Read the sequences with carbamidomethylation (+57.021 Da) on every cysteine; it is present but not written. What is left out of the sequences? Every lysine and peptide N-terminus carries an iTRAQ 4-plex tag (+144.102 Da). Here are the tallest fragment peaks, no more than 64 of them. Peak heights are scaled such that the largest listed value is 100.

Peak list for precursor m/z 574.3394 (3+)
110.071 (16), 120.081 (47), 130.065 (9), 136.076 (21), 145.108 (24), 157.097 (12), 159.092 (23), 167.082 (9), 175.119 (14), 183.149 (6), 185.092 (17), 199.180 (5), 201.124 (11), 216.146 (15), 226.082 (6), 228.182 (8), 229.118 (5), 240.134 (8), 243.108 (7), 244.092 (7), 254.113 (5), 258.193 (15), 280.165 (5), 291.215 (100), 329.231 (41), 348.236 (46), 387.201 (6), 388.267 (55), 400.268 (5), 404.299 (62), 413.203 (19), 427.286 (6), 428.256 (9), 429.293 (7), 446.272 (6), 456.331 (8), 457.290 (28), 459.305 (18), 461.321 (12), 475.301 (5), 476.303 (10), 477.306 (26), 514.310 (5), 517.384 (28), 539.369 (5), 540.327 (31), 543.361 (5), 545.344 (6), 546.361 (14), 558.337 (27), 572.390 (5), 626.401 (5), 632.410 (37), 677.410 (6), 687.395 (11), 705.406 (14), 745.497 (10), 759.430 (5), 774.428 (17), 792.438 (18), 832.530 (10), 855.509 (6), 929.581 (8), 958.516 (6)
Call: LAQTFSPSIDILK
Probability correct: 99%
Theoretical neutral mass: 1720.0015 Da
Backbone bonds with an ion: 12 of 12
Organism: Mus musculus
Residues the ladder does not order: none
Marked peaks:
ion	m/z
immonium F	120.08
cleaved tag	145.11
internal SP-28	157.10
internal SP-18	167.08
internal SP	185.09
internal SI	201.12
internal ID	229.12
b1	258.19
y1	291.22
b2	329.23
y2	404.30
internal PSID	413.20
a3	429.29
b3	457.29
y3	517.38
b4-18	540.33
b4	558.34
y4	632.41
a5	677.41
b5-18	687.40
b5	705.41
y5	745.50
b6-18	774.43
b6	792.44
y6	832.53
y7	929.58
b8-18	958.52

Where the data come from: Derived from Mus musculus. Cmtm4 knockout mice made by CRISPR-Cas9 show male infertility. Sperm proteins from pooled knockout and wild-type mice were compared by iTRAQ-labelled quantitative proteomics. Experimental condition: material: sperm; itraq mix: Cmtm4 knockout and wild type. Protease: trypsin. Source instrument: Q Exactive.